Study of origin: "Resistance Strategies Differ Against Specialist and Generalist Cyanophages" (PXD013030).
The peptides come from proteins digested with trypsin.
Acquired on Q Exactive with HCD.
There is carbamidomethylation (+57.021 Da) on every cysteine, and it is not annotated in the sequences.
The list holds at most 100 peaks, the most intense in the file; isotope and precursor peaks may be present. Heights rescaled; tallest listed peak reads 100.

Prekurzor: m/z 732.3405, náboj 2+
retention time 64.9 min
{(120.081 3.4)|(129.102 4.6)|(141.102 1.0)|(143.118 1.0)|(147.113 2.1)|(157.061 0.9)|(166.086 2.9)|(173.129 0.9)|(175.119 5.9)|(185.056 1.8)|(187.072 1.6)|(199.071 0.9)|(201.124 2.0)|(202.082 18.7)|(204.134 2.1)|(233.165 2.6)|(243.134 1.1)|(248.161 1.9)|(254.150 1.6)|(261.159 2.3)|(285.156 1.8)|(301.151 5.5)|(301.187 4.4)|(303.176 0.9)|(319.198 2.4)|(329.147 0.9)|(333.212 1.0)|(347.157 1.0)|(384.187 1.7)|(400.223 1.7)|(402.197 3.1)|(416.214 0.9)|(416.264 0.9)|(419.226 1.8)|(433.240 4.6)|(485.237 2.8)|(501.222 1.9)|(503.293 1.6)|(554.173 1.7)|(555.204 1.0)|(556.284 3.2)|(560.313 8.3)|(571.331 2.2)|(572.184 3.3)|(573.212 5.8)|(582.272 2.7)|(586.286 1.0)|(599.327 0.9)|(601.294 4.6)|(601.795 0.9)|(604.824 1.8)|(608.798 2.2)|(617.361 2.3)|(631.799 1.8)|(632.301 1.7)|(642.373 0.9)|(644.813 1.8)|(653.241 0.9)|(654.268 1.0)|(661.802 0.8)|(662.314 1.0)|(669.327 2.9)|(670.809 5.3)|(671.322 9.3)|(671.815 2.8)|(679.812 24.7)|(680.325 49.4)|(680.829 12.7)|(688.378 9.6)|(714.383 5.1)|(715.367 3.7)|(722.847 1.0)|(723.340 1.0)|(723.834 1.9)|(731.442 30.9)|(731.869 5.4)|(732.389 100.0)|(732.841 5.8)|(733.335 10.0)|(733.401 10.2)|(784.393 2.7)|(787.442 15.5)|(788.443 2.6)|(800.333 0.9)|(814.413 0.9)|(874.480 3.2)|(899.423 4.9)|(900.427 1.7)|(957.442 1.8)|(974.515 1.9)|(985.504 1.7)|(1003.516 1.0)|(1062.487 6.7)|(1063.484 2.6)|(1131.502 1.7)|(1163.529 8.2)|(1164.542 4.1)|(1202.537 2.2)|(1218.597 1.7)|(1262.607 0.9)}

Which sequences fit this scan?
SNVTYDDIHNTGK, high, 99%

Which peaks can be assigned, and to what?
y1 (147.113), y2 (204.134), y4 (419.226), y5 (556.284), y7 (784.393), y8 (899.423), y9 (1062.487), y10 (1163.529), y10++ (582.272), y11 (1262.607), y11++ (631.799), b2 (202.082), b3 (301.151), b4 (402.197), y1-H2O (129.102), b2-NH3 (185.056), b4-H2O (384.187), parent-H2O++ (723.340), parent-NH3++ (723.834), int(VT-CO) (173.129), int(VT) (201.124), y11++ iso1 (632.301), y8 iso1 (900.427), y9 iso1 (1063.484), y10 iso1 (1164.542)

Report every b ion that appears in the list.
b2, b3 and b4.

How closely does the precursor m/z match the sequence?
The deviation from the calculated m/z of 732.3417 is -1.6 ppm.